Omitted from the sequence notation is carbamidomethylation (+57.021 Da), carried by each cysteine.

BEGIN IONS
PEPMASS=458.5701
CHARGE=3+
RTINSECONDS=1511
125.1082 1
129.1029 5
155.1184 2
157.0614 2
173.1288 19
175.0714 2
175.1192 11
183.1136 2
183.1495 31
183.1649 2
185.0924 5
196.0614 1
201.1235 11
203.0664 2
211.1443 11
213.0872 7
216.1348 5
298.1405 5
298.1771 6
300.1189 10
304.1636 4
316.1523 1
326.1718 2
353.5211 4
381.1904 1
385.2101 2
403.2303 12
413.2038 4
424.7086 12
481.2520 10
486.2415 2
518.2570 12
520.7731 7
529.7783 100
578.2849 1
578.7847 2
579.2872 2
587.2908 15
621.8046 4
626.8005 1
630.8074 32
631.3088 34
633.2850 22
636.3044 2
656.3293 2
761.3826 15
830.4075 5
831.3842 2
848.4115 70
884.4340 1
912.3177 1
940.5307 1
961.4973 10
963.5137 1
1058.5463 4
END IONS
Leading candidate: LSDPISKDDVER - 99%
PTMs: none | Calculated monoisotopic mass: 1372.6834 Da | Bonds covered: 11 of 11 | Species: Homo sapiens | Neutral mass: 1372.688 Da | Residues whose order the peaks leave open: none
Peak assignments: 175.1192 (y1), 304.1636 (y2), 403.2303 (y3), 518.2570 (y4), 633.2850 (y5), 761.3826 (y6), 381.1904 (y6^2+), 848.4115 (y7), 424.7086 (y7^2+), 961.4973 (y8), 481.2520 (y8^2+), 1058.5463 (y9), 529.7783 (y9^2+), 353.5211 (y9^3+), 587.2908 (y10^2+), 630.8074 (y11^2+), 201.1235 (b2), 316.1523 (b3), 413.2038 (b4), 486.2415 (b9^2+), 830.4075 (y7-18), 831.3842 (y7-17), 520.7731 (y9-18^2+), 578.2849 (y10-18^2+), 621.8046 (y11-18^2+), 183.1136 (b2-18), 298.1405 (b3-18), 173.1288 (a2), 385.2101 (a4), 175.0714 (int(SD-28)), 183.1495 (int(PI-28)), 185.0924 (int(DP-28)), 203.0664 (int(SD)), 211.1443 (int(PI)), 213.0872 (int(DP)), 216.1348 (int(SK)), 298.1771 (int(PIS)), 300.1189 (int(SDP)), 326.1718 (int(DPI)), 656.3293 (int(PISKDD)), 578.7847 (y10-18^2+ isotope), 579.2872 (y10-18^2+ 2nd isotope), 631.3088 (y11^2+ isotope)

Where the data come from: Taxonomy: Homo sapiens. Tandem mass spectra were obtained by HCD.